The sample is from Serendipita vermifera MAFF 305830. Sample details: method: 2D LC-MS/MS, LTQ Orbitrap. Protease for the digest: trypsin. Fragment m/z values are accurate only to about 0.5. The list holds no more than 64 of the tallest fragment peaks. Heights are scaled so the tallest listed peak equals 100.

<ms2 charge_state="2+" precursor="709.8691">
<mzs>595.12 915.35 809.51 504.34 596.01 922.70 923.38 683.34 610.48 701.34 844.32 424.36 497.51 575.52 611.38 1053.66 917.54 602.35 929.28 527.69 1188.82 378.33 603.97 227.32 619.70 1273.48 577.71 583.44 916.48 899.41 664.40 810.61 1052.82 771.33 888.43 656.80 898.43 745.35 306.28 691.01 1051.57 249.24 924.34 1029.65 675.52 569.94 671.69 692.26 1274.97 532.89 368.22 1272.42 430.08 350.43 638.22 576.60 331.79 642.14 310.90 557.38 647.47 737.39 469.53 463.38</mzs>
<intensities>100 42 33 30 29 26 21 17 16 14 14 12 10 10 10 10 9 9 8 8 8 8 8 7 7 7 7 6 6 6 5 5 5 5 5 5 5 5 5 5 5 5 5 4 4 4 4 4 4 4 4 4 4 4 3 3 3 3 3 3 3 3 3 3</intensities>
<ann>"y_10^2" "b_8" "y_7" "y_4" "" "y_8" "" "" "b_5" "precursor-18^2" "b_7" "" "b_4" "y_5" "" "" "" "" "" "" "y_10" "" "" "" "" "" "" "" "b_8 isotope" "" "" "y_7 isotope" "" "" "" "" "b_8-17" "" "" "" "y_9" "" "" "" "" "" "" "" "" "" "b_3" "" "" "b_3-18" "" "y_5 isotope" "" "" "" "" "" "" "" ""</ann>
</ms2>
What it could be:
  TQ(deam)HEIYAAPFLK | 95%
Modifications: deamidation on Q2
Elemental formula: C67H99N15O19
Precursor error: -0.4 ppm
Intensity explained: 53%
Backbone bonds with an ion: 6 of 11
Species: Serendipita vermifera
Observed mass: 1417.724 Da
Order not shown by the fragments: T1-Q2, Y6-A7, P9-K12